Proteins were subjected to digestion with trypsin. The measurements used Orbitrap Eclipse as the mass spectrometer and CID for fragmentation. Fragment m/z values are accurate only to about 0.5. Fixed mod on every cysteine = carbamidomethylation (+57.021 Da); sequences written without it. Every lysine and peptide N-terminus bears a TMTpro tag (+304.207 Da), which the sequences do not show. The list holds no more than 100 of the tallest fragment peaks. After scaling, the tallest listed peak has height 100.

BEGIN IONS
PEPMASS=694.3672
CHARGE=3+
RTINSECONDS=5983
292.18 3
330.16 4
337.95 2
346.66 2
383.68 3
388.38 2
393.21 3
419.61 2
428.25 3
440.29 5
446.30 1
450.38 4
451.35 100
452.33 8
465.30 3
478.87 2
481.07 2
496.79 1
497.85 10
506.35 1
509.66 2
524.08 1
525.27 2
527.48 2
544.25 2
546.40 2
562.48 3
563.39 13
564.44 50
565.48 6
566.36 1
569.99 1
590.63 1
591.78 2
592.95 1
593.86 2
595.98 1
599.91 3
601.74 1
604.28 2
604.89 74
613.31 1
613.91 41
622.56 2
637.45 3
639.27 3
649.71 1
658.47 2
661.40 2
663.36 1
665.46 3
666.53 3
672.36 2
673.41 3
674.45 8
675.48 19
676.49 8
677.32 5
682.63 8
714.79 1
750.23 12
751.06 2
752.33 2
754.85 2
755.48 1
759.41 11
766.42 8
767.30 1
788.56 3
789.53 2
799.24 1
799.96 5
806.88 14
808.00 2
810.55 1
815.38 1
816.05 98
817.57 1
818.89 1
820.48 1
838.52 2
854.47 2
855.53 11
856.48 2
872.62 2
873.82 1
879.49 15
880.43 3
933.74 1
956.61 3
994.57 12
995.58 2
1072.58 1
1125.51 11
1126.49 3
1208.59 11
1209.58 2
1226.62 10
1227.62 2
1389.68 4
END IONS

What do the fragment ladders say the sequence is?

The neutral mass of the precursor (m/z 694.3672, 3+) is 2080.080 Da.

The y series goes from the C-terminus, and its starting value is water plus a proton (19.018):
y1 451.35: +432.33 = K(+304.21)
y2 564.44: +113.09 = L/I
y4 855.53: +291.09 = possibly C(+57.02) + M, or Q + Y (order not shown)
y5 956.61: +101.08 = T
Spacing between the final y ion and MH+: 1124.48 = an unresolved gap

b series from the N-terminal end, starting value H+ (1.007):
b 637.45: +636.44 = an unresolved gap
b 766.42: +128.97 = E
b 879.49: +113.07 = L/I
b 994.57: +115.08 = D
b 1125.51: +130.94 = M
b 1226.62: +101.11 = T
b 1389.68: +163.06 = Y
From the end of the b ladder to the whole peptide (MH+, less water): 673.40 = an unresolved gap

Given the precursor mass, the b ion at 1389.68 and the y ion at 564.44 break bonds that are 127.97 apart: Q

Sequence with mass gaps: [636.44 Da]ELDMTYQLK. Any L could be I.

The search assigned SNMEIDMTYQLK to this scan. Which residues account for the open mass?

[+304.2071]-SNM accounts for the 636.44 gap (calc. 636.323).
Peptide mass: 2080.083 Da (calculated).

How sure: very high
Marked peaks: 451.35 (y1 +K); 564.44 (y2 +L); 855.53 (y4 +YQ); 428.25 (y4++); 956.61 (y5 +T); 478.87 (y5++); 544.25 (y6++ +M); 788.56 (y10++); 637.45 (b3 +SNM); 766.42 (b4 +E); 879.49 (b5 +I); 994.57 (b6 +D); 497.85 (b6++); 1125.51 (b7 +M); 563.39 (b7++); 1226.62 (b8 +T); 613.91 (b8++); 1389.68 (b9 +Y); 759.41 (b10++ +Q); 816.05 (b11++ +L); 674.45 (y3-H2O); 675.48 (y3-NH3); 838.52 (y4-NH3); 1208.59 (b8-H2O); 604.89 (b8-H2O++); 750.23 (b10-H2O++); 806.88 (b11-H2O++); 452.33 (y1 iso1); 565.48 (y2 iso1); 676.49 (y3-NH3 iso1); 767.30 (b4 iso1); 856.48 (y4 iso1); 880.43 (b5 iso1); 995.58 (b6 iso1); 1126.49 (b7 iso1); 1227.62 (b8 iso1)